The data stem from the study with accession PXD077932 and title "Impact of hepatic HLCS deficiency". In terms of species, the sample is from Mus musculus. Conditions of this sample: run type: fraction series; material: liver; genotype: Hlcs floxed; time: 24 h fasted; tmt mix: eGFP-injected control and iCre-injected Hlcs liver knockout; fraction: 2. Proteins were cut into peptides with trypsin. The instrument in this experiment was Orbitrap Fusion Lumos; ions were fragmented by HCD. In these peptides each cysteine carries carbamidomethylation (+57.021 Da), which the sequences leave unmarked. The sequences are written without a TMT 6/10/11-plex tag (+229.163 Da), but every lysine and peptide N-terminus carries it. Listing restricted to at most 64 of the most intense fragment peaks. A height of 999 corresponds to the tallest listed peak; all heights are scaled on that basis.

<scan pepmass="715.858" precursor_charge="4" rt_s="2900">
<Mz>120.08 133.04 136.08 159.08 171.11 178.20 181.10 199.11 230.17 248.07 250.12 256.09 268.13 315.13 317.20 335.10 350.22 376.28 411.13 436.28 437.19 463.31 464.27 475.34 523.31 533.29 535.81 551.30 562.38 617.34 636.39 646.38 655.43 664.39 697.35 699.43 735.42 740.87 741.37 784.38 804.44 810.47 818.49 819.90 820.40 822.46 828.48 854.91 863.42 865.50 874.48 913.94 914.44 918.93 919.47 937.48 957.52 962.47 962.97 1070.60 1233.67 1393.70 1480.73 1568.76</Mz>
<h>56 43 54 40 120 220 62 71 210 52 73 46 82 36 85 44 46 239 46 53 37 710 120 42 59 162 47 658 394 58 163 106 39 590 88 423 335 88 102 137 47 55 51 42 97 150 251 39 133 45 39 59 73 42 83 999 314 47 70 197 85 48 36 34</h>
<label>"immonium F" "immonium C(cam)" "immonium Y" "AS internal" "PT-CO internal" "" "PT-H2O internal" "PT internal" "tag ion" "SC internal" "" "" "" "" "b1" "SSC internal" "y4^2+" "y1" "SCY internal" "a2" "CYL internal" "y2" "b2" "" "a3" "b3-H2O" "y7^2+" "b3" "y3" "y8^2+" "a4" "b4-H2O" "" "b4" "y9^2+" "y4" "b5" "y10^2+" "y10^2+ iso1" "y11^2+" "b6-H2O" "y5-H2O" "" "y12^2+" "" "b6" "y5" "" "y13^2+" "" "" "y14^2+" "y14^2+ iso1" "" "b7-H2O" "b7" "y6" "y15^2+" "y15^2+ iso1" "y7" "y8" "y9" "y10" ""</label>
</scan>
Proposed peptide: SFSIASDPTSASSCYLEEHVSK
Chance of being right: 0.99
PTMs: only the fixed ones | Formula: C118[13C]8H196N28[15N]2O43S | Explained intensity: 90% | Backbone bonds with an ion: 21 of 21 | Precursor neutral mass: 2859.403 Da | Order not fixed by the main ion series: none